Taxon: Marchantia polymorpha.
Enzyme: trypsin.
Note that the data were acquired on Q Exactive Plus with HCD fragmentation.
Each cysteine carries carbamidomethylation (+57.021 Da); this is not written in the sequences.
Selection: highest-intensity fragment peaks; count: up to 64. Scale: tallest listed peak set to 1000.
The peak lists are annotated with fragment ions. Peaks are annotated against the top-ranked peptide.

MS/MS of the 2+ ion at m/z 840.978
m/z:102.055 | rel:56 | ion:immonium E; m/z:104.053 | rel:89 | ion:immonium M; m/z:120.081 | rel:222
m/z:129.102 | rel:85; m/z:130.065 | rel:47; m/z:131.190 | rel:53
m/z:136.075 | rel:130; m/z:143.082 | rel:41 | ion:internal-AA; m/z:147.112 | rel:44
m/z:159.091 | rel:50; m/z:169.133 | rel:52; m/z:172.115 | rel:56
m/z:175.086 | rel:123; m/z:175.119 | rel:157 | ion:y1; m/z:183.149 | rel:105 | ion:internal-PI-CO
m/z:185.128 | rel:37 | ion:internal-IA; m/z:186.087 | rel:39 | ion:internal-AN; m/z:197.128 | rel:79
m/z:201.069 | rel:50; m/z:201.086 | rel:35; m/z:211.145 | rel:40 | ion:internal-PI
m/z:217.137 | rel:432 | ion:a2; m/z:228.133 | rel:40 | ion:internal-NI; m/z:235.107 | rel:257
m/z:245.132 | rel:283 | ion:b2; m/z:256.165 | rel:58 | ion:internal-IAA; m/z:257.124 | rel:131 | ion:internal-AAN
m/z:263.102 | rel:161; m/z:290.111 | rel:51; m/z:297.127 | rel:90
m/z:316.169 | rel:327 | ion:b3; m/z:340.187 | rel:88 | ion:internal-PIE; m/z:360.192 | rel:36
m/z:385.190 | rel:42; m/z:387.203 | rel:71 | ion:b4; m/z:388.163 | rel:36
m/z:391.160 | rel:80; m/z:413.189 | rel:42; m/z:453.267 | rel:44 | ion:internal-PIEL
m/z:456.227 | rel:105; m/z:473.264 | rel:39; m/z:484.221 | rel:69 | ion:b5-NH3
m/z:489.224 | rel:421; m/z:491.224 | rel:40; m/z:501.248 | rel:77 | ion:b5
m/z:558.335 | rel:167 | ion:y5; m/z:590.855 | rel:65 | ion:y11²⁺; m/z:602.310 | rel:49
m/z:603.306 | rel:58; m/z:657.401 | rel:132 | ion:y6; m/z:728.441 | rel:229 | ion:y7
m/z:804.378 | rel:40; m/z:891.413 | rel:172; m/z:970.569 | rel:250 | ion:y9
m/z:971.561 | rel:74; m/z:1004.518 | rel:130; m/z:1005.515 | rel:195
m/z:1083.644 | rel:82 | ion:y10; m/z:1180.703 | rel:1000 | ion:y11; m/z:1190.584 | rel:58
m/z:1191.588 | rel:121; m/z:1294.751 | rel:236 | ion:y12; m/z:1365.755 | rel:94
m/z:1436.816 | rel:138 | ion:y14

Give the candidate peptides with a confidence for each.
MIAANPIELAVGNIVR
Est. probability: 99%

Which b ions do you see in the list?
b2, b3, b4 and b5.

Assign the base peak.
m/z 1180.703 = y11; the last 11 residues (PIELAVGNIVR), charge 1+.

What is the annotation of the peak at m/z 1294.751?
Ion y12 is the peak at m/z 1294.751: the last 12 residues (NPIELAVGNIVR), charge 1+.